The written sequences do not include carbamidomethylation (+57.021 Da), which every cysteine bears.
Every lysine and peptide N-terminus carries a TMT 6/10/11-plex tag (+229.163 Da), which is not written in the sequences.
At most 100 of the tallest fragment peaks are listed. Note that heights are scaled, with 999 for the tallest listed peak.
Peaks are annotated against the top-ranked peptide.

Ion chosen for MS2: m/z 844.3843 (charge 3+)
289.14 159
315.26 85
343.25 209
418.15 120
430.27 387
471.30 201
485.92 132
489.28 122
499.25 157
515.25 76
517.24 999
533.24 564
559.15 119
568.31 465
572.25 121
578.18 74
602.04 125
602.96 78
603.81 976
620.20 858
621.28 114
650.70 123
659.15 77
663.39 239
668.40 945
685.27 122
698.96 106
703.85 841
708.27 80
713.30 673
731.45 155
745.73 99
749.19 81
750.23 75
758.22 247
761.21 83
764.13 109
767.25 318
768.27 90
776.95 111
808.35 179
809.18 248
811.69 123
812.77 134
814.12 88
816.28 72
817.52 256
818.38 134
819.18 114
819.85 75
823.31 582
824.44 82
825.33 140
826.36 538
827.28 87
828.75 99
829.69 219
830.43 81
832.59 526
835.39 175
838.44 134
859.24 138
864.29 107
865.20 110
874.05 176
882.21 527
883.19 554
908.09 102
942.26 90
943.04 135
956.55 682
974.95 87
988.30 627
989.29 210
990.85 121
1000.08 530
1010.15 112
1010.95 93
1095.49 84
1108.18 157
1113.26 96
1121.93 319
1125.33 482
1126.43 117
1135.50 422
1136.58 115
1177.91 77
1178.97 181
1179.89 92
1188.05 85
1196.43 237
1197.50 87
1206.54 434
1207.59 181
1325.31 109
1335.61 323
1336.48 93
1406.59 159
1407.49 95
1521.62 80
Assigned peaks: 289.14 y2; 418.15 y3; 533.24 y4; 620.20 y5; 767.25 y6; 882.21 y7; 1125.33 y9; 1196.43 y10; 663.39 y11(2+); 698.96 y12(2+); 471.30 b3; 572.25 b4; 430.27 b7(2+); 988.30 b8; 1135.50 b9; 1206.54 b10; 603.81 b10(2+); 1335.61 b11; 668.40 b11(2+); 1406.59 b12; 703.85 b12(2+); 1521.62 b13; 761.21 b13(2+); 825.33 b14(2+); 883.19 b15(2+); 956.55 b16(2+); 1000.08 b17(2+); 1121.93 b19(2+); 1178.97 b20(2+); 515.25 y4-H2O; 864.29 y7-H2O; 659.15 b11-H2O(2+); 816.28 b14-H2O(2+); 874.05 b15-H2O(2+); 990.85 b17-H2O(2+); 838.44 parent-H2O(3+); 621.28 y5 iso1; 768.27 y6 iso1; 989.29 b8 iso1; 1126.43 y9 iso1; 1136.58 b9 iso1; 1197.50 y10 iso1; 1207.59 b10 iso1; 1336.48 b11 iso1; 1407.49 b12 iso1
Likeliest peptide: AGITGETEFAEADQDFSDENR
Conf.: confident, 99%
Other possibilities: nothing close
Modifications: only the fixed ones
Elemental formula: C103[13C]4H160N27[15N]O43
Calculated monoisotopic mass: 2530.1299 Da
Precursor mass error: +0.5 ppm
Explained intensity: 58%
Cleavages seen: 16 of 20
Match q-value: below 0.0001
From protein: Probable phospholipid-transporting ATPase IIB (Atp9b, P98195)
Taxon: Mus musculus
Neutral mass: 2530.131 Da
Residues the ladder does not order: A1-I3, G5-T7

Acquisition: Material from Mus musculus was analysed. Digestion protease: trypsin. Fragmentation by CID. MS2 resolution: low (0.5 m/z tolerance).